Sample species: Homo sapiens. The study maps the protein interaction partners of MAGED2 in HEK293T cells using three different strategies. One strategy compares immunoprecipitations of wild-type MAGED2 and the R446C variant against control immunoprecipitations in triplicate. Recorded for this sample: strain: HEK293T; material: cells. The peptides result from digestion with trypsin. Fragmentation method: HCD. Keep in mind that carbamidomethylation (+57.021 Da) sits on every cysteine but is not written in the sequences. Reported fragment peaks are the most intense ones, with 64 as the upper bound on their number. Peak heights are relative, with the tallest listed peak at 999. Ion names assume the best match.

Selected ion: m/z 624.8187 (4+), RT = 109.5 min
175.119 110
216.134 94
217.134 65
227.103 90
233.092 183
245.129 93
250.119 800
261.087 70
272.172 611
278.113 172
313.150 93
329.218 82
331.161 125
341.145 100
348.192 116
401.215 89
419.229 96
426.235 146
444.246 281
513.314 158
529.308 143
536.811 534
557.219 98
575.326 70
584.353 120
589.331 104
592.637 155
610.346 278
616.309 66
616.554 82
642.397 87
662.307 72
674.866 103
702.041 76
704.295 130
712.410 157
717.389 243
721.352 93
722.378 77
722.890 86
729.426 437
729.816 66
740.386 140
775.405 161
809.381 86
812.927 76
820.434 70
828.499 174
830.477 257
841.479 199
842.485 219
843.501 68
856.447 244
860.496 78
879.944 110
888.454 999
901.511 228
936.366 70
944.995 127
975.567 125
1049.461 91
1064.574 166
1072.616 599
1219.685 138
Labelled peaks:
175.119	y1 +R
272.172	y2 +P
401.215	y3 +E
529.308	y4 +K
642.397	y5 +L
729.426	y6 +S
828.499	y7 +V
975.567	y8 +F
1072.616	y9 +P
536.811	y9^2+
1219.685	y10 +F
610.346	y10^2+
674.866	y11^2+ +E
775.405	y13^2+ +NS
888.454	y15^2+ +PE
592.637	y15^3+
944.995	y16^2+ +I
702.041	y18^3+ +SK
740.386	y19^3+ +D
278.113	b2 +NY
721.352	b6
879.944	y15-NH3^2+
261.087	b2-NH3
250.119	a2
216.134	SK internal
217.134	FP-CO internal
227.103	PE internal
245.129	FP internal
313.150	DSK-H2O internal
329.218	SKI internal
331.161	DSK internal
341.145	PEN internal
444.246	DSKI internal
557.219	PENSE internal
Possible identities:
1) NYDSKIPENSEFPFVSLKEPR [99%]
Chemical formula: C113H170N28O36; Calculated monoisotopic mass: 2495.2333 Da; Explained intensity: 66%; Bonds covered: 16 of 20; Taxon: Homo sapiens; Neutral mass: 2495.246 Da